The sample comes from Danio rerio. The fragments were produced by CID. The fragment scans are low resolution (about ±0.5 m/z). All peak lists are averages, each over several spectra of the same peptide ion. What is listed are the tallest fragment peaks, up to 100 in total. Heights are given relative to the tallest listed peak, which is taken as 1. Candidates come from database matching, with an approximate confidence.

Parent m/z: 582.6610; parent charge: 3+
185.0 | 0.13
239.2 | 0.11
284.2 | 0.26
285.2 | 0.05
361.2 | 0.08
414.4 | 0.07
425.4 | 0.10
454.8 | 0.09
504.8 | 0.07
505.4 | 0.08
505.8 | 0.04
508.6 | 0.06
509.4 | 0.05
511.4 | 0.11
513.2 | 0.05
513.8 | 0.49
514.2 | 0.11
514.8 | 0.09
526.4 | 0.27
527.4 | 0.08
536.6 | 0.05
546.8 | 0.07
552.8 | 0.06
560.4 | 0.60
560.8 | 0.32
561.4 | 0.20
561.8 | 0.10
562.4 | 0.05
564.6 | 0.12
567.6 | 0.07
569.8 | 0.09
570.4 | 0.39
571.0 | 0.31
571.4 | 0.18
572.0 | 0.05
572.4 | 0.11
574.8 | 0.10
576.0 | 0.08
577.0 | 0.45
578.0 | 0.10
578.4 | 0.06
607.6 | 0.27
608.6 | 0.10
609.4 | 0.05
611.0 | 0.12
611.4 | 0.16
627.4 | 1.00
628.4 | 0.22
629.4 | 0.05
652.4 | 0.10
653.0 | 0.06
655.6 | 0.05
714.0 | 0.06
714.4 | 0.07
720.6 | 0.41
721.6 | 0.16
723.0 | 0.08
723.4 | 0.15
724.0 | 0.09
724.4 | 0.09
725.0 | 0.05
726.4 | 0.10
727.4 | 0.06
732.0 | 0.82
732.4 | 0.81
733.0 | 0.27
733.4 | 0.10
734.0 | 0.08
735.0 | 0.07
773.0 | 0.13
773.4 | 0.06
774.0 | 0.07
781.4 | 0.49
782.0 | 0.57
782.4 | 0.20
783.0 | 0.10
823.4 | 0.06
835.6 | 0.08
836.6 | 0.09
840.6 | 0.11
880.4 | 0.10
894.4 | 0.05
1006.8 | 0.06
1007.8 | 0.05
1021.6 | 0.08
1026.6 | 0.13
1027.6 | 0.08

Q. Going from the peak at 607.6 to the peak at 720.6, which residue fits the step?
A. The gap comes to 113.0. The residue that fits is leucine or isoleucine (L/I), residue mass 113.1.

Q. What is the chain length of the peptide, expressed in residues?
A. 16 amino acid residues.

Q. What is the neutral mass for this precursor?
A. In daltons, 1744.961, from (m/z − 1.00728) × 3.

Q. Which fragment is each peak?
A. y3 425.4 | y4 526.4 | y5 627.4 | y6 726.4 | y7 840.6 | y9 1026.6 | y9²⁺ 513.8 | y10²⁺ 570.4 | y13²⁺ 732.0 | y14²⁺ 781.4 | b3 284.2 | b6 607.6 | b7 720.6 | b8 835.6 | b11²⁺ 560.4 | b12²⁺ 611.0 | prec-H2O³⁺ 577.0 | y4+i 527.4 | b6+i 608.6 | y5+i 628.4 | b7+i 721.6 | y6+i 727.4 | y9+i 1027.6

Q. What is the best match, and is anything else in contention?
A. AIVPILLDANVTTYDK, 0.99